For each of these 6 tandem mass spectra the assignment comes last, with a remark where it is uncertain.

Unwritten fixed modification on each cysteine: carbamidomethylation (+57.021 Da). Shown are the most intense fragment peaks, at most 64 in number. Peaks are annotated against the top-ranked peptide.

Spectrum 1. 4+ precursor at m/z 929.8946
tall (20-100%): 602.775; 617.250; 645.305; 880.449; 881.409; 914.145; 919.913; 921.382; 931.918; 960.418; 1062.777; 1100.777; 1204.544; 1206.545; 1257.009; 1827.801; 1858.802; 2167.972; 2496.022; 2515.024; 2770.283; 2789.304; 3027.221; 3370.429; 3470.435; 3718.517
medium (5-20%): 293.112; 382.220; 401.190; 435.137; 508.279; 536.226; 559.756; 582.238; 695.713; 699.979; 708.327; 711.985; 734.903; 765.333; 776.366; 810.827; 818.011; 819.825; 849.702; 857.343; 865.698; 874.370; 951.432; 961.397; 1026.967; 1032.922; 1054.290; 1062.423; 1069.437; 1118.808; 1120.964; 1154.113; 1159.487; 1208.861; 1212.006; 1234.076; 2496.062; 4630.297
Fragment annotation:
* 401.19 = b4-18
* 602.78 = y10^2+
* 645.31 = y5
* 810.83 = y14-17^2+
* 960.42 = y8
* 1062.42 = y26^3+
* 1204.54 = y10
* 1257.01 = b21^2+
* 3027.22 = y24
* 3470.44 = y29
What it could be:
1) M(ox)VTALGTHWHPEHFCCVSCGEPFGEEGFHER (60%)

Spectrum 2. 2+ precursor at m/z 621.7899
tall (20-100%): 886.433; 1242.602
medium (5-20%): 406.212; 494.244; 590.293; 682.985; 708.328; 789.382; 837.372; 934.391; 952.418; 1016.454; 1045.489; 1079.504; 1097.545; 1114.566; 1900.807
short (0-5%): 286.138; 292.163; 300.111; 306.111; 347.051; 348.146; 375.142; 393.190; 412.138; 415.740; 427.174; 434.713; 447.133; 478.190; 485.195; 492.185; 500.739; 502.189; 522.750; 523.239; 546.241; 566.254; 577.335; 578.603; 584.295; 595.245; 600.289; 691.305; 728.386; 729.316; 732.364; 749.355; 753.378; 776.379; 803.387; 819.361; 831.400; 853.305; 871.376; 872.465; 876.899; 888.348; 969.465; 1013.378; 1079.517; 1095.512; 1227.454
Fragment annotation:
* 292.16 = b2
* 393.19 = y3
* 406.21 = b3
* 595.25 = y5
* 691.31 = y6-17
* 708.33 = y6
* 819.36 = y7-18
* 837.37 = y7
* 934.39 = y8-17
* 1079.52 = y9
What it could be:
1) YKNELSDMSR (90%)
Theoretical neutral mass: 1241.5710 Da; Precursor error: -4.7 ppm; Intensity explained: 13%; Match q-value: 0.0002; Protein match: Huntingtin-interacting protein 1 (Hip1, Q8VD75)

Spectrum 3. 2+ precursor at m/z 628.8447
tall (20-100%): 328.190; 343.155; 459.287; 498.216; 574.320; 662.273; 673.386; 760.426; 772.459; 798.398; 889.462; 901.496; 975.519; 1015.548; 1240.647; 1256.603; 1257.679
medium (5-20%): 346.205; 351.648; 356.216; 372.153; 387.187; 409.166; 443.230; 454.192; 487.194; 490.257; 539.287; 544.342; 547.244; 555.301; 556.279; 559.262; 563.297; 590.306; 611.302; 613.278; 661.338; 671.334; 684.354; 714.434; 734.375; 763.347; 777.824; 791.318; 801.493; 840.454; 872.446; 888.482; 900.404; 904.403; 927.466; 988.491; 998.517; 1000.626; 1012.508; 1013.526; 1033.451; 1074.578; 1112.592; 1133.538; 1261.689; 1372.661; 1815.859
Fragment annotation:
* 328.19 = y6-18^2+
* 346.21 = y3
* 372.15 = int. QNE
* 459.29 = y4
* 563.30 = y10-18^2+
* 574.32 = y5
* 673.39 = y6
* 772.46 = y7
* 798.40 = b7
* 901.50 = y8
* 998.52 = y9-17
* 1015.55 = y9
What it could be:
1) LQNEVVDLQAK (99%)
Theoretical neutral mass: 1255.6772 Da; Precursor error: -1.9 ppm; Intensity explained: 33%; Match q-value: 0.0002; Protein match: FYVE and coiled-coil domain-containing protein 1 (Fyco1, Q8VDC1)

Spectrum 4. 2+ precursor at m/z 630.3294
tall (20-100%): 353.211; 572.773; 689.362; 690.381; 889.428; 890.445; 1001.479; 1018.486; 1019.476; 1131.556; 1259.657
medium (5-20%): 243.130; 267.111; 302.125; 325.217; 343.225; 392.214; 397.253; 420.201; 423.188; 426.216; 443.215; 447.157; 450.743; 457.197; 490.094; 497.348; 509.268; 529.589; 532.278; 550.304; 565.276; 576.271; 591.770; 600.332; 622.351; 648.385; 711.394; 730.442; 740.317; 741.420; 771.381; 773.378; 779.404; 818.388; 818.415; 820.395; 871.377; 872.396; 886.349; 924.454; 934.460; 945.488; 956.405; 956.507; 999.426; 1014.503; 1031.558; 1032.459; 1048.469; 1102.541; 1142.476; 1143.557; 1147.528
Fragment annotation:
* 353.21 = b3-18
* 576.27 = y5
* 689.36 = y6
* 818.39 = y7
* 872.40 = y8-17
* 889.43 = y8
* 1014.50 = b9
* 1018.49 = y9
* 1131.56 = y10
* 1259.66 = precursor
What it could be:
1) KLEAELQSDAR (99%)
Theoretical neutral mass: 1258.6517 Da; Precursor error: -5.9 ppm; Intensity explained: 32%; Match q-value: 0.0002; Protein match: N-myc-interactor (Nmi, O35309)

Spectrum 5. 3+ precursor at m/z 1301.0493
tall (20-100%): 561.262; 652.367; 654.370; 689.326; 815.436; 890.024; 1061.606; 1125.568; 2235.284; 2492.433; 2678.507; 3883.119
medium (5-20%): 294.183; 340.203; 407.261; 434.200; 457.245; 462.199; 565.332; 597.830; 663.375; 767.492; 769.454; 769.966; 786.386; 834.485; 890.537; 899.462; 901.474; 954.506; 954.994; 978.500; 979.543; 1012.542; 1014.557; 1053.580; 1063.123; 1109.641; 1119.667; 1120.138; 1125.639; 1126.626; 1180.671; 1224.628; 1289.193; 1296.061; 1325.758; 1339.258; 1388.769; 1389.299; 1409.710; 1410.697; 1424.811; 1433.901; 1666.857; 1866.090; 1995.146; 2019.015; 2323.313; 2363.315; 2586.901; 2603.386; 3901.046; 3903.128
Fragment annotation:
* 294.18 = y2
* 407.26 = y3
* 457.25 = int. QLSQ
* 462.20 = b4
* 561.26 = b5
* 565.33 = y5
* 652.37 = y6
* 689.33 = b6
* 786.39 = b7
* 815.44 = y7
* 899.46 = b8
* 954.51 = y17^2+
* 978.50 = y8
* 1012.54 = b9
* 1125.57 = y9
* 1125.64 = b10
* 1224.63 = y10
* 1325.76 = b12
* 1388.77 = y25^2+
* 1409.71 = y12
* 1424.81 = b13
* 1666.86 = y15
* 1866.09 = b17
* 2019.02 = y18-17
* 2235.28 = b20
* 2492.43 = b23
What it could be:
1) SPNYVQPLLISIVLQLSQQLSGINAVFYYSTGIFK (98%)
Theoretical neutral mass: 3900.1077 Da; Precursor error: +4.7 ppm; Intensity explained: 60%; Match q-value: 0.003; Protein match: Solute carrier family 2, facilitated glucose transporter member 3 (Slc2a3, P32037)

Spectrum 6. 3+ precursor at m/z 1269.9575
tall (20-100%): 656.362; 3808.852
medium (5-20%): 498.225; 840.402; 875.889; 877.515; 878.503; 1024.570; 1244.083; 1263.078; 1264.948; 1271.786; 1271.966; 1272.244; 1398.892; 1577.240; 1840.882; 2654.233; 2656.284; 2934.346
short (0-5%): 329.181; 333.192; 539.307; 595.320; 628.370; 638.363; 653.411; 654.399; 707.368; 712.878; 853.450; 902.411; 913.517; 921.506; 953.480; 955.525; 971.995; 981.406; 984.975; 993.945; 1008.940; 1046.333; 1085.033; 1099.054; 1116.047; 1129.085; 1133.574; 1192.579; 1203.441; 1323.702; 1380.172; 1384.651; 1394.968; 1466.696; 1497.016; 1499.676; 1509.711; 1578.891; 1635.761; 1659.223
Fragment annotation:
* 329.18 = b3
* 628.37 = a6
* 656.36 = b6
* 712.88 = y13^2+
* 877.52 = y8
* 921.51 = b9
* 1116.05 = y19^2+
* 1263.08 = b22-17^2+
* 1323.70 = y12
* 1840.88 = y16
What it could be:
1) KAEEVVPPAMYQFSQYVCQQTGLEM(ox)PQLPTPPK (90%)
Theoretical neutral mass: 3806.8358 Da; Precursor error: +3.9 ppm; Intensity explained: 19%; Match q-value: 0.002; Protein match: MICOS complex subunit MIC13 (Micos13, Q8R404)

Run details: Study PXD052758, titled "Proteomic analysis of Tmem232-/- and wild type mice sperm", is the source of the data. The sample was taken from Mus musculus. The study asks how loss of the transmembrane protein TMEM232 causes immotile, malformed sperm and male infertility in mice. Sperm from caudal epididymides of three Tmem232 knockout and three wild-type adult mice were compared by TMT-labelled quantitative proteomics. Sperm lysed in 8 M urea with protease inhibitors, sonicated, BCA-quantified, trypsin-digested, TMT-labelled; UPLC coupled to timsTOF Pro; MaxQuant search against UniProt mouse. The proteins were cleaved with trypsin. MS instrument: timsTOF Pro. Fragment m/z values are singly charged equivalents where a charge could be assigned, and as recorded otherwise.